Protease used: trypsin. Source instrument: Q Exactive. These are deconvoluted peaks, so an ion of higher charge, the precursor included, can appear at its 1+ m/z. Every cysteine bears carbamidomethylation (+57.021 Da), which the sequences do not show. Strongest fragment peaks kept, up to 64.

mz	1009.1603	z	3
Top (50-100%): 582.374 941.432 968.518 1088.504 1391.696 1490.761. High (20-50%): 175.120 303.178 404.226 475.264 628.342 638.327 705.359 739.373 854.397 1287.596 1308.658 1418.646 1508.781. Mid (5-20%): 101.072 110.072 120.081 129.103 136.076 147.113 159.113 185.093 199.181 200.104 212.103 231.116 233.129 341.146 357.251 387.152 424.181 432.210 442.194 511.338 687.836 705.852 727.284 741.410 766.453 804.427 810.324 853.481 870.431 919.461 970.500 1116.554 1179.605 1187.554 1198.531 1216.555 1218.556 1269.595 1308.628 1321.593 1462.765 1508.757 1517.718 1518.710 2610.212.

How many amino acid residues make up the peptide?
The peptide is 27 residues long.

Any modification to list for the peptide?
No, none.

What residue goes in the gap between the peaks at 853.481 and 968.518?
Between the peaks lies a gap of 115.037, matching aspartate (D), for which the residue mass is 115.027.

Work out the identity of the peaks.
b9 = 968.518 | b5 = 582.374 | y9 = 1088.504 | y8 = 941.432 | b13-H2O = 1391.696 | b14-H2O = 1490.761 | y11 = 1287.596 | y6 = 739.373 | b12 = 1308.658 | y7 = 854.397 | y4 = 475.264 | b14 = 1508.781 | y3 = 404.226 | y2 = 303.178 | y1 = 175.120 | y12 = 1418.646 | b13²⁺ = 705.359 | y5 = 638.327 | b4 = 511.338 | y10 = 1216.555 | b15²⁺ = 804.427 | internal-PN = 212.103 | y13 iso1 = 1518.710 | y13 = 1517.718 | internal-PSSD = 387.152 | internal-PNE = 341.146 | imm(Y) = 136.076 | internal-VM = 231.116 | b8 = 853.481 | imm(F) = 120.081 | internal-AQ = 200.104 | b7 = 766.453 | imm(Q) = 101.072 | y24-H2O = 2610.212 | b11 = 1179.605 | internal-PS = 185.093 | internal-PNET = 442.194 | y11-H2O = 1269.595

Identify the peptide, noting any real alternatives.
RIQIAPSSDPNETVVMAQFSDTYATQR
ID confidence: 99%